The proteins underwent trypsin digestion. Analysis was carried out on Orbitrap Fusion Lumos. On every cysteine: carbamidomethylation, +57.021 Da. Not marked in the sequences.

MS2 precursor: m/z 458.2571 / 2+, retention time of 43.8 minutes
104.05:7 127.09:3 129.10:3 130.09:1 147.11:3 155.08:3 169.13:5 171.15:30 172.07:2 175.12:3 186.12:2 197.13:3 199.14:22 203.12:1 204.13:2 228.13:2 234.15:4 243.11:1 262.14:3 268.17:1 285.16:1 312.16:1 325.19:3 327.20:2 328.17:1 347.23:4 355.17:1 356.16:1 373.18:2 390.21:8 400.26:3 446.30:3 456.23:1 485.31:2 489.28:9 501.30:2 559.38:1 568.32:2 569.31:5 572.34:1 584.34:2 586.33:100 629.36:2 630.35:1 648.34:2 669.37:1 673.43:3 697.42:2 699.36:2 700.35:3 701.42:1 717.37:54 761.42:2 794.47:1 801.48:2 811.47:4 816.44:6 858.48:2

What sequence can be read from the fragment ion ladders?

Precursor record: m/z 458.2571 | charge 2+ | neutral mass 914.500 Da.

y ladder from the C-terminus, baseline water + proton = 19.018:
y1 175.12: +156.10 = R
y3 390.21: +215.09 = maybe N + T, or Q + S; order not shown
y4 489.28: +99.07 = V
y5 586.33: +97.05 = P
y6 717.37: +131.04 = M
y7 816.44: +99.07 = V
End of the y ladder to MH+: 99.07 = V

Result: VVMPV[215.09]R, incomplete where a mass is shown.

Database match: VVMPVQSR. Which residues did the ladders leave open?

QS accounts for the 215.09 gap (calc. 215.091).
Total: 914.501 Da calculated, 914.500 Da from the precursor.

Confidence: 99%
Peak labels:
175.12  y1
390.21  y3
489.28  y4
586.33  y5
717.37  y6
816.44  y7
199.14  b2
373.18  y3-NH3
568.32  y5-H2O
569.31  y5-NH3
699.36  y6-H2O
700.35  y6-NH3
171.15  a2
169.13  PV-CO internal
197.13  PV internal
228.13  VQ internal
325.19  PVQ internal
328.17  VMP internal
456.23  MPVQ internal
104.05  immonium M
Likely interfering peptide: GPLM(ox)TPVGK (2+), giving y1 147.11, b2 155.08, y2 204.13, b3 268.17, y4 400.26, y5 501.30, y6 648.34, y7 761.42, y8 858.48